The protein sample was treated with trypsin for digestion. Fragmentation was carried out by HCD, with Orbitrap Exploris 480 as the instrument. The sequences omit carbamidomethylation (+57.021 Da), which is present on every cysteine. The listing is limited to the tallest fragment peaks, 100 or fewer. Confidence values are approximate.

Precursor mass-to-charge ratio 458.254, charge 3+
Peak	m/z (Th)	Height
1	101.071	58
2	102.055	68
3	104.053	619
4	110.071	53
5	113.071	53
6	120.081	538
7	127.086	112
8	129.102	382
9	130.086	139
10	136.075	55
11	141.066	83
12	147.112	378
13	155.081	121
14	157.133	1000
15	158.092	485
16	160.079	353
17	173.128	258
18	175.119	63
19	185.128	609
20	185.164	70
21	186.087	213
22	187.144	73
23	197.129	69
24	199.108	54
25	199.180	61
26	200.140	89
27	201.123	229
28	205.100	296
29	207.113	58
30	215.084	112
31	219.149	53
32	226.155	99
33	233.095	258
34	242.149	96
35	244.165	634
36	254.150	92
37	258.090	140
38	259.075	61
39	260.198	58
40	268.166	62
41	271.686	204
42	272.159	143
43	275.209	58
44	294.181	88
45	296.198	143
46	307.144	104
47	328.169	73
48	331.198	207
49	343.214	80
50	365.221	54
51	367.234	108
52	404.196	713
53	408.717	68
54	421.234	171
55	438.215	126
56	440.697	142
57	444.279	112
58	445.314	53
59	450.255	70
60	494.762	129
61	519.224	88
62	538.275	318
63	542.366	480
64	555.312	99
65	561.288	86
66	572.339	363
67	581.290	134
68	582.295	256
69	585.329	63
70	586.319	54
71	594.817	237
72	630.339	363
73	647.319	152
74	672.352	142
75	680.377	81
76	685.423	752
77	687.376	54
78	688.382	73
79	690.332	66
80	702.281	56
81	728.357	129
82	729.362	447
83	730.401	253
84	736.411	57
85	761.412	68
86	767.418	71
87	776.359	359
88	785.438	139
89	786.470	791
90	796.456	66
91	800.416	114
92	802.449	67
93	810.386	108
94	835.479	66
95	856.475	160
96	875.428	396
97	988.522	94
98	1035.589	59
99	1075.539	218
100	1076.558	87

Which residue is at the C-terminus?
K = lysine.

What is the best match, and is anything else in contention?
IALSIVEKDPCK (prob. 0.99)

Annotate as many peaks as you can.
147.11 y1 | 307.14 y2 | 404.20 y3 | 519.22 y4 | 647.32 y5 | 776.36 y6 | 875.43 y7 | 438.22 y7^2 | 988.52 y8 | 494.76 y8^2 | 1075.54 y9 | 538.28 y9^2 | 594.82 y10^2 | 630.34 y11^2 | 185.13 b2 | 129.10 y1-18 | 130.09 y1-17 | 367.23 b4-18 | 157.13 a2 | 254.15 int ALS-18 | 272.16 int ALS | 102.06 imm. E